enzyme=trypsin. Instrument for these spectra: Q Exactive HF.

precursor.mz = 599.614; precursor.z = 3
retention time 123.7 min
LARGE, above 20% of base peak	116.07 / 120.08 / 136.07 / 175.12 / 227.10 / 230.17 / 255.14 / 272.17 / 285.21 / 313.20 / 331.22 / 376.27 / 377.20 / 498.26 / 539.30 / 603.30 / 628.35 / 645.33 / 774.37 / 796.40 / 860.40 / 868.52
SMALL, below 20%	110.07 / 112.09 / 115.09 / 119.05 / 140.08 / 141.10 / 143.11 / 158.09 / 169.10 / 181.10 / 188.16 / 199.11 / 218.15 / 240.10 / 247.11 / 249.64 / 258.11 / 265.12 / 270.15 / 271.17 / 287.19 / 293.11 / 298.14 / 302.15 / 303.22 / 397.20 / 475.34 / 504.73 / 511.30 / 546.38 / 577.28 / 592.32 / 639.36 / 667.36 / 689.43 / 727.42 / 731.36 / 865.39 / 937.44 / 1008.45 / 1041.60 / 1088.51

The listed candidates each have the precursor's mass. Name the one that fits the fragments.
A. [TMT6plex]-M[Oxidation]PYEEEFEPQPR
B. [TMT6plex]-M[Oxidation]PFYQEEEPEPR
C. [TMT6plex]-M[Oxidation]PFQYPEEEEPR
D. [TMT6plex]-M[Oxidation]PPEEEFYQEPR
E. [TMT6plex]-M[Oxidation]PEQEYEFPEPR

Candidate E. Matching the b and y ions to the spectrum gives 3 for A, 5 for B, 3 for C, 3 for D and 11 for E.

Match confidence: almost certain
Annotation:
- 112.09: imm R-NH3
- 120.08: imm F
- 136.07: imm Y
- 158.09: y1-NH3
- 175.12: y1
- 199.11: PE-CO internal
- 227.10: PE internal
- 230.17: whole tag
- 240.10: EQ-H2O internal
- 249.64: y4++
- 255.14: y2-NH3
- 258.11: EQ internal
- 265.12: EY-CO internal
- 272.17: y2
- 293.11: EY internal
- 377.20: b1
- 498.26: y4
- 539.30: b3-CH4SO
- 603.30: b3
- 645.33: y5
- 667.36: b4-CH4SO
- 731.36: b4
- 774.37: y6
- 796.40: b5-CH4SO
- 860.40: b5
- 937.44: y7
- 1088.51: b7-CH4SO